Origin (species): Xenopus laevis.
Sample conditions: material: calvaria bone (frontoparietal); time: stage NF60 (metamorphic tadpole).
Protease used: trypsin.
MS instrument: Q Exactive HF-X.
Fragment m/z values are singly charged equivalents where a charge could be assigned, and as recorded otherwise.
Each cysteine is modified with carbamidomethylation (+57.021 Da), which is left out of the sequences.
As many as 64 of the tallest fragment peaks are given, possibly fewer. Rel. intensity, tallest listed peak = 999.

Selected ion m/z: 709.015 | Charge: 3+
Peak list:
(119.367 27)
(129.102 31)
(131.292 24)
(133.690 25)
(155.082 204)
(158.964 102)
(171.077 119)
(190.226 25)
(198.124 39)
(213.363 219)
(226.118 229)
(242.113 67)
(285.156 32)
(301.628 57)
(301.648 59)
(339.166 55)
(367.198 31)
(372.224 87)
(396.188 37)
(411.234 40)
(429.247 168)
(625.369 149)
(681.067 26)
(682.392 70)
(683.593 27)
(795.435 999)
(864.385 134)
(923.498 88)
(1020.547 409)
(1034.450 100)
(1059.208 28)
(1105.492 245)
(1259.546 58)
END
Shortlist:
1. GEGGPAGPP(+15.99)GAP(+15.99)GAPGAP(+15.99)GPVGPAGK (unlikely)
Fragment matches:
795.435: y9
1020.547: y12
1105.492: b14
226.118: GPA internal
155.082: GP internal
429.247: y5
625.369: y7
864.385: b11
171.077: P(+15.99)G internal
1034.450: b13
923.498: y11
372.224: y4
682.392: y8
242.113: P(+15.99)GA internal
1259.546: b16
339.166: AGPP(+15.99) internal
396.188: P(+15.99)GAPG internal
367.198: P(+15.99)GPV internal
129.102: y1-H2O